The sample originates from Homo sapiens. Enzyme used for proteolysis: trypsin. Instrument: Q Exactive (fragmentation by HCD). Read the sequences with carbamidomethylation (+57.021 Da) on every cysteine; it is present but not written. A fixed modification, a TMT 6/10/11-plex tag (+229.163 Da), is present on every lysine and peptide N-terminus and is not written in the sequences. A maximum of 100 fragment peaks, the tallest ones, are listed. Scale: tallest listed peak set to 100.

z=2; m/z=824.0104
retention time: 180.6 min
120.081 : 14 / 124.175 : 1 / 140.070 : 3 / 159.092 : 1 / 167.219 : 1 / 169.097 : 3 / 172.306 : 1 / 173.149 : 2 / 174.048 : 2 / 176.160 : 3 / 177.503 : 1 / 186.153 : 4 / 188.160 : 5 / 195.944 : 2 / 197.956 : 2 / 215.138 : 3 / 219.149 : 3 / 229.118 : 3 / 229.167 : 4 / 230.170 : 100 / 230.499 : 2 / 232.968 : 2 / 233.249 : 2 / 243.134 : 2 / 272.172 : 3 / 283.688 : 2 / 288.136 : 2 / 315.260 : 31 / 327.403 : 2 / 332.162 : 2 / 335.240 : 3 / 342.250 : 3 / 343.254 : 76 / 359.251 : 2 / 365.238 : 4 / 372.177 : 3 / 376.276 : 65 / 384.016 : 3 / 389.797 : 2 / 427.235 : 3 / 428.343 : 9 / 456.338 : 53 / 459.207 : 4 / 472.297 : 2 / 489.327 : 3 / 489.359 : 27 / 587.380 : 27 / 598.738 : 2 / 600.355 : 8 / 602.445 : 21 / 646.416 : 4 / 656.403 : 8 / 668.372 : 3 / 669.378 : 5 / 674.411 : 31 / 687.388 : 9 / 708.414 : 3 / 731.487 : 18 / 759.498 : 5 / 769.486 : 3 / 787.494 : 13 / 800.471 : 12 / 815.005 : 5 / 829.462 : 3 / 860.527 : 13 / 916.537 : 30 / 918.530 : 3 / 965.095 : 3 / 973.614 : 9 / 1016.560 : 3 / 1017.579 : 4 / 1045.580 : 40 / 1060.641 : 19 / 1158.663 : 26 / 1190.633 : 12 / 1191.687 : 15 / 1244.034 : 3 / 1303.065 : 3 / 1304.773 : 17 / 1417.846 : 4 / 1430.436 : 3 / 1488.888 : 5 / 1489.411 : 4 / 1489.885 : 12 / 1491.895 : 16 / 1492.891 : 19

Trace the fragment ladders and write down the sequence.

The precursor is at m/z 824.0104, its charge is 2+, and its neutral mass is 1646.006 Da.

The y-ion series, read from the C-terminus, with a start of 19.018 (water plus a proton):
y1 376.276: +357.258 = K(+229.16)
y2 489.359: +113.083 = L/I
y3 602.445: +113.086 = L/I
y4 731.487: +129.042 = E
y5 860.527: +129.040 = E
y6 973.614: +113.087 = L/I
y7 1060.641: +87.027 = S
y8 1191.687: +131.046 = M
y9 1304.773: +113.086 = L/I
The whole peptide (MH+) lies 342.24 above the last y ion, matching L/I with the terminal +229.16

b ladder, starting at 1.007 for a proton, read from the N-terminus:
b1 343.254: +342.247 = L/I with the terminal +229.16
b2 456.338: +113.084 = L/I
b3 587.380: +131.042 = M
b4 674.411: +87.031 = S
b5 787.494: +113.083 = L/I
b6 916.537: +129.043 = E
b7 1045.580: +129.043 = E
b8 1158.663: +113.083 = L/I
Final b -> MH+ less water: 470.34 = a gap (could be K(+229.16) + L/I, in either order)

matched_peptide = LLMSLEELIK; calculated_mass = 1646.009 Da. Telling L from I takes more than these masses.

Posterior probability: 99%
Ions assigned: 215.138 internal LE-CO, 230.170 whole tag, 243.134 internal LE, 315.260 a1, 332.162 internal LMS, 343.254 b1, 359.251 y1-NH3, 372.177 internal LEE, 376.276 y1, 428.343 a2, 456.338 b2, 459.207 internal SLEE, 489.359 y2, 587.380 b3, 602.445 y3, 646.416 a4, 656.403 b4-H2O, 674.411 b4, 731.487 y4, 759.498 a5, 769.486 b5-H2O, 787.494 b5, 815.005 precursor-H2O++, 860.527 y5, 916.537 b6, 973.614 y6, 1017.579 a7, 1045.580 b7, 1060.641 y7, 1158.663 b8, 1191.687 y8, 1304.773 y9